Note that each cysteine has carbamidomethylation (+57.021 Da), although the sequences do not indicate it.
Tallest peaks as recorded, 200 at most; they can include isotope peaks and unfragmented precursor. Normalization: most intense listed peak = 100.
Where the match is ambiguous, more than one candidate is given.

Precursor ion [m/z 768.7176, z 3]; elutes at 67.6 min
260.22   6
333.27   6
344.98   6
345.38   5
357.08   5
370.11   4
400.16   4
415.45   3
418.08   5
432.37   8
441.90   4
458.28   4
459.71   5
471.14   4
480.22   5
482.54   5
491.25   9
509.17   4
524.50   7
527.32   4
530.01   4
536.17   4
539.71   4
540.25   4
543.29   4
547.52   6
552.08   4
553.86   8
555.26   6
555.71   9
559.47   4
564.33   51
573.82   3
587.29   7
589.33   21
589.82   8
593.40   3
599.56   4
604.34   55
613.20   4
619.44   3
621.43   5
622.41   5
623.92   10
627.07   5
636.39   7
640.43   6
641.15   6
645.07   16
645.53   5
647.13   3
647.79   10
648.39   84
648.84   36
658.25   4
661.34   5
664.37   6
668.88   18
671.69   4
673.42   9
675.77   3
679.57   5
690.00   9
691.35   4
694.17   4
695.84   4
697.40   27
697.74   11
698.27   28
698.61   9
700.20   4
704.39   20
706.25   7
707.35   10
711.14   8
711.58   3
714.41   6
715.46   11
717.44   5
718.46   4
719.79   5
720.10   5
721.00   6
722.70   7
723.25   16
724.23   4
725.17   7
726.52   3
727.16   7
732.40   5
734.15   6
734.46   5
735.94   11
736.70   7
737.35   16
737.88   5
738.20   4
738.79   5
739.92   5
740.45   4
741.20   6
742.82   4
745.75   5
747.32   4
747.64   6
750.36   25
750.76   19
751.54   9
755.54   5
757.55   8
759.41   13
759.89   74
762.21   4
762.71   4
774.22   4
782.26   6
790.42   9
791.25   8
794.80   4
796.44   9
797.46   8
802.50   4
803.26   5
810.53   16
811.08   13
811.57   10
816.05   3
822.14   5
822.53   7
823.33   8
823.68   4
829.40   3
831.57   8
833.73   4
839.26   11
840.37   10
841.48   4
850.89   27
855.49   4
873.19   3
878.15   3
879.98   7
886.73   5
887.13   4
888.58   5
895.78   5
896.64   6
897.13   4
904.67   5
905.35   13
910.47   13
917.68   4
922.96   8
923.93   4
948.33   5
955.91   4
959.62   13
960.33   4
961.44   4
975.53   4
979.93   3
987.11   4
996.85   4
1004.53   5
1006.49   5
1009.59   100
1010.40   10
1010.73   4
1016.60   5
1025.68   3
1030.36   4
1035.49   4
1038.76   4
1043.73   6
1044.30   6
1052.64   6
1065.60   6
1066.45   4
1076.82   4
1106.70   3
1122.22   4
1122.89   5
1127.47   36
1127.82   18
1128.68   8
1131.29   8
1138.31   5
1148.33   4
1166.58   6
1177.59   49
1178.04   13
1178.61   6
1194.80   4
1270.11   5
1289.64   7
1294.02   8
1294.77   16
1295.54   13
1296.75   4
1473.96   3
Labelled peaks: 1009.59 -> b9; 648.39 -> y13++; 604.34 -> y6; 564.33 -> y11++; 1177.59 -> b11; 1127.47 -> y11; 698.27 -> y14++; 850.89 -> b16++; 589.33 -> b11++; 737.35 -> b14++; 959.62 -> y9; 910.47 -> b8; 1010.40 -> b9 iso1; 673.42 -> b13++; 553.86 -> b10++; 831.57 -> y8; 432.37 -> y4; 260.22 -> b2; 333.27 -> y3; 717.44 -> y7; 1106.70 -> b10
Interpretation: MQALNHSQVPAPAQNIGDVASR 0.99
PTMs: none; Chemical formula: C96H158N32O32S; Mass error: -5.7 ppm; Share of listed intensity explained: 31%; Backbone bonds with an ion: 11 of 21; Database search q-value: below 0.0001; Protein: SAM domain-containing protein (AB1Y20_021787, A0AB34JM91); Taxon: Prymnesium parvum; Precursor neutral mass: 2303.131 Da

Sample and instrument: The material is from Prymnesium parvum. The sample: strain: 12B1; material: lyophilized cell pellet; extract: tryptic peptides (urea/SDS lysate). The proteins were cleaved with trypsin. Fragment spectra were generated by CID and measured on Orbitrap Fusion. Low-resolution MS/MS; allow 0.5 m/z on fragment masses.